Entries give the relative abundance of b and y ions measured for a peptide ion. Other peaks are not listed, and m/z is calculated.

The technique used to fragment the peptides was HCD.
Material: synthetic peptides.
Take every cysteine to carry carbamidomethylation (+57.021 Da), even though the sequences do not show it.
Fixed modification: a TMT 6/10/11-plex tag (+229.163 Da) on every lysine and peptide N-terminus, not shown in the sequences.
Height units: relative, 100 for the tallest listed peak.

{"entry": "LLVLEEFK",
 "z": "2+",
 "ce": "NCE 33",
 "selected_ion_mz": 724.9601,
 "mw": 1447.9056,
 "MZ": [343.254, 376.276, 456.338, 523.344, 555.407, 652.387, 668.491, 781.429, 797.533, 894.513, 926.576, 993.582, 1073.644, 1106.666],
 "h": [100, 37, 97, 53, 91, 39, 43, 51, 32, 68, 28, 39, 8, 37],
 "ann": ["b1", "y1", "b2", "y2", "b3", "y3", "b4", "y4", "b5", "y5", "b6", "y6", "b7", "y7"]}

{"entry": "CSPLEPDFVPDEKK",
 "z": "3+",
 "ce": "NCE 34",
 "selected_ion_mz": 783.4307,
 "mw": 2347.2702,
 "MZ": [367.270, 376.276, 390.201, 431.792, 477.233, 537.832, 574.286, 587.366, 660.900, 687.370, 718.414, 733.534, 766.940, 816.412, 831.461, 862.576, 888.003, 936.530, 977.603, 980.046, 987.008, 1028.492, 1074.656, 1173.724, 1175.560, 1274.629, 1320.793, 1486.708, 1532.872],
 "h": [11, 10, 24, 59, 28, 100, 2, 12, 35, 19, 2, 4, 39, 74, 3, 8, 2, 11, 3, 5, 2, 29, 49, 2, 12, 8, 1, 3, 4],
 "ann": ["y2++", "y1", "b1", "y3++", "b2", "y5++", "b3", "y6++", "y7++", "b4", "y8++", "y2", "y9++", "b5", "y10++", "y3", "y11++", "y12++", "y4", "y13++", "b13++", "b7", "y5", "y6", "b8", "b9", "y7", "b11", "y9"]}

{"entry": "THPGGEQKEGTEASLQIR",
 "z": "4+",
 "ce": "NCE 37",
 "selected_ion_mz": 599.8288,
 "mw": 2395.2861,
 "MZ": [175.119, 234.642, 283.168, 288.203, 311.679, 331.218, 340.190, 404.711, 416.262, 431.915, 468.277, 468.740, 474.930, 493.937, 527.619, 529.346, 570.633, 594.312, 616.378, 623.323, 643.680, 647.369, 679.372, 687.415, 711.891, 730.917, 740.401, 741.399, 790.925, 794.946, 808.415, 816.457, 855.447, 859.468, 887.978, 916.489, 917.505, 965.016, 974.527, 1103.569],
 "h": [9, 5, 2, 3, 11, 25, 8, 10, 7, 9, 100, 6, 10, 7, 4, 6, 6, 4, 16, 3, 33, 3, 1, 19, 1, 15, 2, 1, 1, 11, 2, 12, 2, 5, 15, 19, 12, 5, 11, 6],
 "ann": ["y1", "b2++", "b3++", "y2", "b4++", "b1", "b5++", "b6++", "y3", "b8+++", "b2", "b7++", "b9+++", "b10+++", "b11+++", "y4", "b12+++", "b13+++", "y5", "b14+++", "y16+++", "b8++", "b5", "y6", "b9++", "y11++", "b10++", "b17+++", "b11++", "y12++", "b6", "y7", "b12++", "y13++", "y14++", "y15++", "y8", "y16++", "y9", "y10"]}

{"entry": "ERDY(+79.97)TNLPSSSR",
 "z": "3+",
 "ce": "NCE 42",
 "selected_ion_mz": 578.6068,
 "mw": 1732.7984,
 "MZ": [175.119, 258.161, 262.151, 267.138, 315.674, 349.183, 359.213, 436.215, 437.189, 487.713, 533.268, 544.734, 601.276, 630.341, 646.352, 649.803, 688.304, 760.395, 780.351, 861.442, 1088.461, 1104.472, 1201.545],
 "h": [32, 8, 6, 13, 34, 9, 6, 28, 7, 8, 100, 78, 16, 4, 11, 1, 2, 6, 3, 3, 7, 1, 1],
 "ann": ["y1", "b2++", "y2", "y5++", "b3++", "y3", "b1", "y4", "b4++", "b5++", "y5", "b6++", "b7++", "b3", "y6", "b8++", "y11++", "y7", "b11++", "y8", "b6", "y9", "b7"]}

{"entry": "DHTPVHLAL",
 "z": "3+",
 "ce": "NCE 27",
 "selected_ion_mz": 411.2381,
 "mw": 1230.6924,
 "MZ": [132.102, 203.139, 241.632, 292.156, 325.205, 345.197, 453.282, 458.746, 482.256, 515.288, 550.806, 583.304, 649.403, 779.425],
 "h": [60, 15, 31, 19, 8, 10, 5, 100, 31, 14, 10, 10, 14, 22],
 "ann": ["y1", "y2", "b2++", "b3++", "y6++", "b1", "y4", "b6++", "b2", "b7++", "b8++", "b3", "y6", "b5"]}

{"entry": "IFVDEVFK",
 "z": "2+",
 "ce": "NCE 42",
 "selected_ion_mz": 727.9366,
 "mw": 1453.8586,
 "MZ": [343.254, 376.276, 490.323, 523.344, 589.391, 622.413, 704.418, 751.455, 833.461, 866.482, 932.529, 1112.619],
 "h": [100, 55, 46, 42, 16, 20, 49, 19, 28, 14, 14, 5],
 "ann": ["b1", "y1", "b2", "y2", "b3", "y3", "b4", "y4", "b5", "y5", "b6", "y7"]}

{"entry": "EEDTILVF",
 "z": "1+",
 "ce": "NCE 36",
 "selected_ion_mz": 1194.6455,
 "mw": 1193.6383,
 "MZ": [359.213, 488.255, 603.282, 704.330, 817.414, 930.498, 1029.567],
 "h": [18, 10, 100, 87, 59, 37, 5],
 "ann": ["b1", "b2", "b3", "b4", "b5", "b6", "b7"]}

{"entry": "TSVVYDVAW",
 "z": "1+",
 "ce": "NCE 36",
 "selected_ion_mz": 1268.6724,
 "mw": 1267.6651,
 "MZ": [205.097, 331.218, 418.250, 517.318, 616.387, 779.450, 894.477, 993.545, 1064.583],
 "h": [1, 17, 53, 70, 47, 12, 100, 9, 3],
 "ann": ["y1", "b1", "b2", "b3", "b4", "b5", "b6", "b7", "b8"]}

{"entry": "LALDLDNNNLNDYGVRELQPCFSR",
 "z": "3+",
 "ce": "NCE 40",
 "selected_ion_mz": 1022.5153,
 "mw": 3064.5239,
 "MZ": [175.119, 262.151, 343.254, 409.219, 414.291, 527.375, 569.250, 596.798, 642.402, 646.332, 666.303, 674.843, 755.486, 756.375, 794.361, 813.888, 870.513, 870.910, 907.445, 927.452, 984.556, 1015.529, 1036.488, 1041.495, 1192.589, 1212.642, 1291.658, 1325.726, 1402.697, 1511.742, 1554.796],
 "h": [41, 11, 70, 9, 67, 30, 4, 2, 100, 2, 55, 4, 19, 54, 13, 2, 41, 2, 21, 2, 14, 1, 17, 2, 3, 8, 1, 2, 1, 2, 1],
 "ann": ["y1", "y2", "b1", "y3", "b2", "b3", "y4", "y9++", "b4", "y10++", "y5", "y11++", "b5", "y12++", "y6", "y13++", "b6", "y14++", "y7", "y15++", "b7", "b16++", "y8", "y17++", "y9", "b9", "y10", "b10", "b22++", "y12", "b12"]}

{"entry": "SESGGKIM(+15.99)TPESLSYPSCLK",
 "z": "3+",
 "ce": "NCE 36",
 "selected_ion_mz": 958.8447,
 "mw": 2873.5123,
 "MZ": [317.202, 376.276, 417.241, 446.245, 489.360, 502.792, 559.335, 632.852, 649.390, 683.376, 736.422, 796.424, 833.475, 839.940, 896.482, 939.998, 996.539, 1004.578, 1083.571, 1117.662, 1196.655, 1283.687, 1509.782],
 "h": [3, 45, 7, 10, 7, 14, 21, 10, 10, 14, 14, 10, 100, 3, 10, 10, 17, 7, 24, 7, 7, 10, 14],
 "ann": ["b1", "y1", "y5++", "b2", "y2", "b6++", "b7++", "b8++", "y3", "b9++", "y4", "b11++", "y5", "b12++", "b13++", "b14++", "y6", "b6", "y7", "b7", "y8", "y9", "y11"]}